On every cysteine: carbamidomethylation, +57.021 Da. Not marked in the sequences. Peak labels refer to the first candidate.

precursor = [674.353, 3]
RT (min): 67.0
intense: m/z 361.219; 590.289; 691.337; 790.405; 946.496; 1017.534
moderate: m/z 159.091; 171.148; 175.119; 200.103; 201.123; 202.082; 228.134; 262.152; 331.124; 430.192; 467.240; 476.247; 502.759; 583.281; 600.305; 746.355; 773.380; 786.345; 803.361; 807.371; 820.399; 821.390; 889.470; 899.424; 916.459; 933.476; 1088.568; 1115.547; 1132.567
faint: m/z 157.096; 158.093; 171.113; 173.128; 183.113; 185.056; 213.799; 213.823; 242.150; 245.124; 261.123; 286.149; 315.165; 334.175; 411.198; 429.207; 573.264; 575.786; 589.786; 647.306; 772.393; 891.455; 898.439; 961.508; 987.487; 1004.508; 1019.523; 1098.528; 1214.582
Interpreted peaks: 157.096 = int GV, 158.093 = y1-NH3, 171.113 = int GL, 173.128 = int VT-CO, 175.119 = y1, 183.113 = int VT-H2O, 185.056 = b2-NH3, 200.103 = int AAG, 201.123 = int VT, 202.082 = b2, 228.134 = int NL, 242.150 = int GLA, 245.124 = y2-NH3, 262.152 = y2, 286.149 = int NK[Carbamyl], 315.165 = b3, 331.124 = int TND, 334.175 = int YGL, 361.219 = y3, 411.198 = b4-H2O, 429.207 = b4, 430.192 = int VTND, 467.240 = b8++, 476.247 = y4, 502.759 = b9++, 573.264 = y5-NH3, 583.281 = b5-NH3, 590.289 = y5, 600.305 = b5, 691.337 = y6, 746.355 = b6-NH3, 772.393 = y7-H2O, 773.380 = y7-NH3, 790.405 = y7, 803.361 = b7-NH3, 820.399 = b7, 889.470 = y8, 916.459 = b8-NH3, 933.476 = b8, 946.496 = y9, 987.487 = b9-NH3, 1004.508 = b9, 1017.534 = y10, 1088.568 = y11, 1115.547 = b11-NH3, 1132.567 = b11
Putative peptide: SNLNK[Carbamyl]YGLAAGVVTNDVSR
How sure: very likely, 90%
Modified residues: carbamylation on K5; Calculated mass: 2020.0338 Da; Explained intensity: 90%; Stretches of unproven order: S1-N2, Y6-G7

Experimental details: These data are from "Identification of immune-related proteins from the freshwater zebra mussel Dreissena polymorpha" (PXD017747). This one is from Dreissena polymorpha. Peptides were produced with trypsin as the protease. Measurements were performed with Q Exactive HF as the instrument.